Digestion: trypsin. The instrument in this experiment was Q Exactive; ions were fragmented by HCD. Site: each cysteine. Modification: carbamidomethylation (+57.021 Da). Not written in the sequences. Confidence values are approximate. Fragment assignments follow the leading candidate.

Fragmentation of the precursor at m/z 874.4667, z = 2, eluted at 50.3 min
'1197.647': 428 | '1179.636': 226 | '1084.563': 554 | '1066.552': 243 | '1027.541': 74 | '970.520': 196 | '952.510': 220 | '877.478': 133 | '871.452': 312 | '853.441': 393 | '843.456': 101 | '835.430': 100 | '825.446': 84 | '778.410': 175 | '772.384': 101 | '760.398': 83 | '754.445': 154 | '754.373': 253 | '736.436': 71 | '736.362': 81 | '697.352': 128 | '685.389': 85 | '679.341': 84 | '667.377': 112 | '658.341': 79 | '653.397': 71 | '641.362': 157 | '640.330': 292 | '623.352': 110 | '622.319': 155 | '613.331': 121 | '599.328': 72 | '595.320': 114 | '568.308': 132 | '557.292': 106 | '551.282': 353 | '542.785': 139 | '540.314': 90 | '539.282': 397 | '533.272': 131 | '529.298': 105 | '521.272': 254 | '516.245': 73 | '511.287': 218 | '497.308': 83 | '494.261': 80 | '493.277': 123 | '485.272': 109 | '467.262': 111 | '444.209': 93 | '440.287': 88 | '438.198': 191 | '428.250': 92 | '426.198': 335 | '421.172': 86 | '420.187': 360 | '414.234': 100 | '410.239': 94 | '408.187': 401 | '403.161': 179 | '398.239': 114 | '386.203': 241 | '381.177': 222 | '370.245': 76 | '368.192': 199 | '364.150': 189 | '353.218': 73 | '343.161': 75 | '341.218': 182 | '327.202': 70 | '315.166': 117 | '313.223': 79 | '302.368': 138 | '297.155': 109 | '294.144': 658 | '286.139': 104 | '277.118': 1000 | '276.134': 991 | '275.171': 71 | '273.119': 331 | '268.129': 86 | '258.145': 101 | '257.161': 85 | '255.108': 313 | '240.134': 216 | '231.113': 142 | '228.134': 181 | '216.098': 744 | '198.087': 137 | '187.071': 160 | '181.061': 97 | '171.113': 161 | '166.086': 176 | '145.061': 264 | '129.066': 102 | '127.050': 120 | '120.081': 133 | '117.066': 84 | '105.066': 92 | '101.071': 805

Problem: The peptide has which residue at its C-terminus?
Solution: Phenylalanine, F.

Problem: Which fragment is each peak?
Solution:
imm Q 101.071
int. GS-CO 117.066
imm F 120.081
int. GS-H2O 127.050
int. GS 145.061
y1 166.086
int. GL 171.113
b2 187.071
int. SQ-H2O 198.087
int. SQ 216.098
int. GGL 228.134
int. GSQ-H2O 255.108
a3 258.145
b3-H2O 268.129
int. GSQ 273.119
y2-H2O 276.134
y2-NH3 277.118
b3 286.139
y2 294.144
a4 315.166
int. VGGL 327.202
int. GGLL 341.218
b4 343.161
y3-NH3 364.150
y3 381.177
int. LGSQ 386.203
y4-H2O 420.187
y4-NH3 421.172
b5-H2O 426.198
y4 438.198
b5 444.209
a6 529.298
y5-H2O 533.272
b6-H2O 539.282
y5 551.282
b6 557.292
b7-H2O 640.330
b7 658.341
b8-H2O 697.352
b9-H2O 754.373
y8-H2O 760.398
b9 772.384
y8 778.410
a10 843.456
b10-H2O 853.441
b10 871.452
y9 877.478
b11-H2O 952.510
b11 970.520
b12 1027.541
b13-H2O 1066.552
b13 1084.563
b14-H2O 1179.636
b14 1197.647

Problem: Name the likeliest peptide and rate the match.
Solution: EGVGTITGGVVGGLLGSQF [secure]

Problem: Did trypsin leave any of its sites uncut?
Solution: Zero.